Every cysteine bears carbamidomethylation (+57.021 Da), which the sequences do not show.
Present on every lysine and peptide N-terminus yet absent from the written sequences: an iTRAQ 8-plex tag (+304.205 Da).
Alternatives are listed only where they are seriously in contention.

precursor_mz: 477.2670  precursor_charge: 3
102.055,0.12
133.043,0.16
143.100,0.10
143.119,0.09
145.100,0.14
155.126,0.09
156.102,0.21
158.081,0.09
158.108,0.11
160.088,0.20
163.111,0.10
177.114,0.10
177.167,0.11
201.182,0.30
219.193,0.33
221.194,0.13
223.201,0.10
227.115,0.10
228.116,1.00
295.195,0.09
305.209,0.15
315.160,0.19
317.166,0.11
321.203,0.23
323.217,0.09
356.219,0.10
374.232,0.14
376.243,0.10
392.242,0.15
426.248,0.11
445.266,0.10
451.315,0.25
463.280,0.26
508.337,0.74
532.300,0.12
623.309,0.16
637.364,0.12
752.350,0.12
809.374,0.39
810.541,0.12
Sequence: SACEGIGK
Probability: 99%
Elemental formula: C46[13C]14H104N16[15N]2O19S; Monoisotopic mass: 1428.7856 Da; Cleavages seen: 7 of 7; Protein match: Cofilin/actin-depolymerizing factor (C7M84_014722, A0A3R7Q305); Species: Penaeus vannamei; Measured neutral mass: 1428.779 Da; Residues the ladder does not order: none
Annotated peaks: 102.055 is immonium E; 133.043 is immonium C(cam); 305.209 is whole tag; 392.242 is b1; 445.266 is b2-H2O; 451.315 is y1; 463.280 is b2; 508.337 is y2; 623.309 is b3; 752.350 is b4; 809.374 is b5

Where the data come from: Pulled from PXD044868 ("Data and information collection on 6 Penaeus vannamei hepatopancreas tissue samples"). Material from Penaeus vannamei was analysed. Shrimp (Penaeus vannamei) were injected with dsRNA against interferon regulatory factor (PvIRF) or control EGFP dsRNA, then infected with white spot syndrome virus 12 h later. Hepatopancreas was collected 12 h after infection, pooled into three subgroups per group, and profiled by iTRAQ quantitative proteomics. Conditions of this sample: material: hepatopancreas; treatment: white spot syndrome virus infection; time: 12 h post infection. The digesting enzyme was trypsin. These spectra were measured on Q Exactive HF.